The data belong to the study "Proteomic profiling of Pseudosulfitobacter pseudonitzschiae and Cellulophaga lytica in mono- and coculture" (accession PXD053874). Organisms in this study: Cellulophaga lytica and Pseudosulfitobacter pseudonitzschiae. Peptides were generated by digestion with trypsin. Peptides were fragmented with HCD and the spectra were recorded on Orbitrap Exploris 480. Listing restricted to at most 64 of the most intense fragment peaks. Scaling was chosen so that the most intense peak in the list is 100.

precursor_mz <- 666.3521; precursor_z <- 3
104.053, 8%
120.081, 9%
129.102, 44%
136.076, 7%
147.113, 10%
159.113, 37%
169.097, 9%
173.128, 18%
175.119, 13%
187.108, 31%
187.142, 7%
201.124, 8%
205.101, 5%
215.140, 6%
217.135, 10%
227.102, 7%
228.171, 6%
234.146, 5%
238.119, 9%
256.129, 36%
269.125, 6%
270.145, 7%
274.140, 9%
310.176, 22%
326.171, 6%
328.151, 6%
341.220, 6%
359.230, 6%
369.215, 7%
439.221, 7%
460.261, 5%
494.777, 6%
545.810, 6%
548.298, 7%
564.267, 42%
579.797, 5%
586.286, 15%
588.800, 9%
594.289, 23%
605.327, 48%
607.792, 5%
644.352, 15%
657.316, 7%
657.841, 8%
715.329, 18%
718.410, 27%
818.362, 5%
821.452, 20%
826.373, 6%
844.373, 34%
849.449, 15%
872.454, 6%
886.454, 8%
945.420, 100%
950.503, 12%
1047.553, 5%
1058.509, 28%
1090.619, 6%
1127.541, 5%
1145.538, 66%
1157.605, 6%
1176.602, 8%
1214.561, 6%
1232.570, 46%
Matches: {"VKPGNPLDPETMIGSQVSK": "near certain, 99%"}
Mods: none
Mass error: +2.3 ppm
Bond coverage: 9 of 18
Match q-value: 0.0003
Protein's organism: Cellulophaga lytica
Neutral mass: 1996.034 Da
Specificity: one end was not made by the enzyme
Interpreted peaks:
  104.05 imm M
  129.10 y(1)-H2O
  147.11 y(1)
  228.17 b(2)
  234.15 y(2)
  548.30 y(5)
  579.80 y(11)-H2O^2
  588.80 y(11)^2
  605.33 y(6)
  718.41 y(7)
  821.45 b(8)
  849.45 y(8)
  950.50 y(9)
  1047.55 b(10)
  1176.60 y(11)